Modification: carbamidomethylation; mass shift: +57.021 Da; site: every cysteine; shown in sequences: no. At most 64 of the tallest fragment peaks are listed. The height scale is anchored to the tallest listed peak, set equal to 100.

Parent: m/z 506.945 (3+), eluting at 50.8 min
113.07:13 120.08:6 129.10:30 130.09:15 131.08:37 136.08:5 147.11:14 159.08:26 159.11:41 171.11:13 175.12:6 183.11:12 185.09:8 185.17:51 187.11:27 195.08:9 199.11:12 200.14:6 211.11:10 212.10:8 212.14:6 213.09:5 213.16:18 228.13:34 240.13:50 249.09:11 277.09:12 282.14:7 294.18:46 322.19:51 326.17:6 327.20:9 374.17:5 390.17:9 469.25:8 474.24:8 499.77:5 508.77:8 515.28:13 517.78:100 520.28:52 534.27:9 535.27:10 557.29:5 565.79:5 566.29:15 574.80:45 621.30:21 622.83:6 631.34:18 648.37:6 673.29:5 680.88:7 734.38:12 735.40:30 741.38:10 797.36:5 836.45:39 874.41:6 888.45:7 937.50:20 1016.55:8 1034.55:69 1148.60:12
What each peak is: 120.08 (immonium F), 129.10 (y1-H2O), 130.09 (y1-NH3), 131.08 (a2), 147.11 (y1), 159.08 (b2), 159.11 (internal SV-CO), 171.11 (internal PT-CO), 185.17 (internal VI-CO), 187.11 (internal SV), 199.11 (internal PT), 200.14 (internal IN-CO), 212.10 (internal NP), 213.16 (internal VI), 228.13 (internal IN), 240.13 (b3-H2O), 294.18 (y2), 327.20 (internal VIN), 374.17 (internal PEF), 469.25 (y8++), 508.77 (y9-H2O++), 515.28 (internal PTTSK), 517.78 (y9++), 520.28 (y4), 565.79 (y10-H2O++), 566.29 (y10-NH3++), 574.80 (y10++), 622.83 (y11-NH3++), 631.34 (y11++), 648.37 (y5), 680.88 (y12++), 735.40 (y6), 836.45 (y7), 937.50 (y8), 1016.55 (y9-H2O), 1034.55 (y9), 1148.60 (y10)
Interpretation: ASVINPTTSKPEFK
Confidence: 0.99
Modifications: none
Intensity explained: 77%
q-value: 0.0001
Protein match: Leucine--tRNA ligase (leuS, A0A438ZK65)
Taxon: Helicobacter pylori
Precursor neutral mass: 1517.813 Da
Apparently also in the isolation window: M(ox)EISPDFR, 2+, precursor 505.73. Ions: 175.12 (y1), 277.09 (b2), 322.19 (y2), 390.17 (b3), 534.27 (y4), 621.30 (y5), 734.38 (y6)

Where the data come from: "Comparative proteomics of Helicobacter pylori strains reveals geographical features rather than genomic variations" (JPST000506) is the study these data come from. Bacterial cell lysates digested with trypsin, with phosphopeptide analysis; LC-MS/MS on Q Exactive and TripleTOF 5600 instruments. Sample conditions: organism: Helicobacter pylori. Cleaved with trypsin.